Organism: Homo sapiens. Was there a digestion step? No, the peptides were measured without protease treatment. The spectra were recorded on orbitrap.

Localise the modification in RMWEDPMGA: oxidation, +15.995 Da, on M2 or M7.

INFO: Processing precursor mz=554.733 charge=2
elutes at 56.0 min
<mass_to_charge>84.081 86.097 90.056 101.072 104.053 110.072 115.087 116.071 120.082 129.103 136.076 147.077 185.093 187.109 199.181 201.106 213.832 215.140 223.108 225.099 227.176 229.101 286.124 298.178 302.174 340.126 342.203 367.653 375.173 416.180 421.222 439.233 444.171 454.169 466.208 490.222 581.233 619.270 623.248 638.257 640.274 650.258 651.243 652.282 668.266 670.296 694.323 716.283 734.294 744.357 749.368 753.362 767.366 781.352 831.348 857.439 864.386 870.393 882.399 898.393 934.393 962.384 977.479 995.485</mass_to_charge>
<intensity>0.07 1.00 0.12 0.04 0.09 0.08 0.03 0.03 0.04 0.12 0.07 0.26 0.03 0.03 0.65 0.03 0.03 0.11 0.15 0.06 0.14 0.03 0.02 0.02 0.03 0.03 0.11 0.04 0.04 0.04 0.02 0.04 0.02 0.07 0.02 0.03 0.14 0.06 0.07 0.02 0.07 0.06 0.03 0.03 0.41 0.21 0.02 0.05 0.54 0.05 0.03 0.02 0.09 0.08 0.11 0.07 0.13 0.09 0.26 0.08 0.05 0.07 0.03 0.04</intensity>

ion(s): b4 at 619.270, b5 at 734.294 and b6 at 831.348 | fits: M2 | does not fit: M7. The site is M2, that is, RM[Oxidation]WEDPMGA.

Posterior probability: 0.99
Peak identities:
y1 90.056
immonium M 104.053
y2 147.077
PMG internal 286.124
b5^2 367.653
y4 375.173
b6^2 416.180
b3 490.222
b4 619.270
b5-CH4SO 670.296
b5-H2O 716.283
b5 734.294
b6 831.348
b7-CH4SO 898.393
a7 934.393
b7 962.384